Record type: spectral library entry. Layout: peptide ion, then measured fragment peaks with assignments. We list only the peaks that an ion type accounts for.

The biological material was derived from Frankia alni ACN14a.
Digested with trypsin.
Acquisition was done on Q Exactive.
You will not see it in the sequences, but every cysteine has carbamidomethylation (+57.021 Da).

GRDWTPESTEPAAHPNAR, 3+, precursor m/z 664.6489
(141.102 8) <internal-PA-CO>;
(169.097 10) <internal-PA>;
(175.119 12) <y1>;
(209.105 19) <internal-AH>;
(227.103 18) <internal-PE>;
(231.099 6) <internal-TE>;
(240.135 9) <internal-PAA>;
(297.659 10) <y5^2>;
(333.178 8) <y6^2>;
(357.173 7) <b6^2>;
(377.194 10) <internal-PAAH>;
(417.222 53) <y8^2>;
(421.697 8) <b7^2>;
(440.226 4) <y4-NH3>;
(457.252 66) <y4>;
(472.743 8) <y9-H2O^2>;
(594.312 27) <y5>;
(598.277 9) <b5-H2O>;
(616.285 32) <b5>;
(736.384 16) <y7>;
(816.425 7) <y8-NH3>;
(833.438 100) <y8>;
(842.383 20) <b7>;
(911.394 11) <b8-H2O>;
(929.425 9) <b8>;
(962.490 8) <y9>;
(1012.436 12) <b9-H2O>;
(1030.467 11) <b9>;
(1131.515 16) <a10>;
(1159.506 43) <b10>;
(1398.639 9) <b13>
How sure: 99%

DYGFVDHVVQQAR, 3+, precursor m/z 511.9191
(110.072 10) <H immonium>;
(120.081 18) <F immonium>;
(136.076 100) <Y immonium>;
(175.119 14) <y1>;
(177.102 7) <internal-GF-CO>;
(205.098 7) <internal-GF>;
(251.103 66) <a2>;
(253.092 5) <internal-DH>;
(279.098 6) <b2>;
(336.119 4) <b3>;
(352.162 6) <internal-VDH>;
(374.215 3) <y3>;
(419.240 11) <y7^2>;
(476.751 6) <y8^2>;
(502.272 8) <y4>;
(526.287 5) <y9^2>;
(599.818 3) <y10^2>;
(601.341 26) <y5>;
(628.331 19) <y11^2>;
(700.411 15) <y6>;
(837.467 8) <y7>;
(952.499 9) <y8>
How sure: 99%

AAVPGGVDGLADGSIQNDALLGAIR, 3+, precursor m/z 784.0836
(171.113 61) <internal-AV>;
(175.119 32) <y1>;
(197.129 29) <internal-VP>;
(212.103 9) <internal-PGG>;
(242.150 39) <b3>;
(288.203 21) <y2>;
(311.171 23) <internal-VPGG>;
(358.135 9) <internal-QND>;
(359.241 13) <y3>;
(416.262 100) <y4>;
(426.198 47) <internal-PGGVD>;
(453.247 11) <b6>;
(526.797 15) <y10-H2O^2>;
(529.346 80) <y5>;
(642.430 48) <y6>;
(667.341 26) <b8>;
(713.470 63) <y7>;
(828.494 44) <y8>;
(837.447 12) <b10>;
(925.509 8) <y9-NH3>;
(942.539 99) <y9>;
(1052.585 10) <y10-H2O>;
(1053.572 34) <y10-NH3>;
(1055.054 18) <y22^2>;
(1070.602 92) <y10>;
(1149.556 14) <b14-H2O>;
(1167.565 16) <b14>;
(1183.683 12) <y11>;
(1327.732 16) <y13>;
(1442.768 12) <y14>;
(1513.804 13) <y15>;
(1683.904 9) <y17>
How sure: 99%